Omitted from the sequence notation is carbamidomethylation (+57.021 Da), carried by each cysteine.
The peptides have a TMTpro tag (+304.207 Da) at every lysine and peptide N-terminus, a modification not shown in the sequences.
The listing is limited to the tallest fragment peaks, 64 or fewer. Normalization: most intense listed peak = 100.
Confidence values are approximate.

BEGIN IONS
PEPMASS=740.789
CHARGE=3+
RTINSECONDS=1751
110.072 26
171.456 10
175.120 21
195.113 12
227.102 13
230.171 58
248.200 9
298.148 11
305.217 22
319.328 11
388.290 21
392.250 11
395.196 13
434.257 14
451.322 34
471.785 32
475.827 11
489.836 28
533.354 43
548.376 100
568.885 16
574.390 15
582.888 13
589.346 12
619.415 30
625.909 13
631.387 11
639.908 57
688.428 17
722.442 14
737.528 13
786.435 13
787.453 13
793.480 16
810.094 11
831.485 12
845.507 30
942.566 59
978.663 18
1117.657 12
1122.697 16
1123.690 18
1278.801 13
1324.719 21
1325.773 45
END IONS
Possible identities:
1) KLQSVNPPEAPK, 90%
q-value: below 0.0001 | From protein: G-patch domain and KOW motifs-containing protein (Gpkow, Q56A08) | Measured neutral mass: 2219.345 Da | Order not shown by the fragments: L2-Q3, P8-E9
Marked peaks:
y2	548.38
y6	942.57
b6^2+	639.91
b4^2+	533.35
y1	451.32
y6^2+	471.79
y3	619.42
y5	845.51
b3^2+	489.84
tag ion	305.22
b3	978.66
b7^2+	688.43
b5^2+	582.89
PE internal	227.10
PPEA internal	395.20
b6	1278.80
b1	737.53
PP internal	195.11
b6-NH3^2+	631.39

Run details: The sample analysed here came from Mus musculus. Sample details: material: medial prefrontal cortex. Digestion was done with trypsin. Instrument: Orbitrap Fusion Lumos.